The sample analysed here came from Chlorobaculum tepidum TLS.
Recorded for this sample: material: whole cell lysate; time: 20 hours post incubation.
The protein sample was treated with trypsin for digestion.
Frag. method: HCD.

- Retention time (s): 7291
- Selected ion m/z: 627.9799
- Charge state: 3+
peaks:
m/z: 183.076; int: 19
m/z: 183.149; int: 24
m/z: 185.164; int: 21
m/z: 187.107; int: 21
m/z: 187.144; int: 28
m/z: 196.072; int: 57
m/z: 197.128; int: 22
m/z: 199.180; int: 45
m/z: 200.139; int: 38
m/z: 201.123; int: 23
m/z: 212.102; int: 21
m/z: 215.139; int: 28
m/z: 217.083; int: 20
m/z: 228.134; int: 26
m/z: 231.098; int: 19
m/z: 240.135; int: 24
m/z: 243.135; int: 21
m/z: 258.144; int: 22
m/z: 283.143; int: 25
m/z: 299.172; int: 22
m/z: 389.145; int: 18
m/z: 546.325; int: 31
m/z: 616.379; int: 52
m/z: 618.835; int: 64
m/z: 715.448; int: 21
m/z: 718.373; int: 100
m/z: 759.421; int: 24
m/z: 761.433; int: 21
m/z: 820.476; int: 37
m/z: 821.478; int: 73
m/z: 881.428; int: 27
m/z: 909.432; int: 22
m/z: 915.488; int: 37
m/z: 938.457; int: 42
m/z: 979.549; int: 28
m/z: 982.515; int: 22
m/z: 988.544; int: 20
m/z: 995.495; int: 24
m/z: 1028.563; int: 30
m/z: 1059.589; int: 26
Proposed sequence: LLAQM[Oxidation]IEEGYGDANTIK (fairly confident)
PTMs: oxidation on M5 | Molecular formula: C81H132N20O29S | Backbone bonds with an ion: 4 of 16 | Residues whose order the peaks leave open: L1-E8, G11-D12, A13-K17
Ions assigned: 199.180 a2, 546.325 y5, 718.373 y7, 881.428 y8, 938.457 y9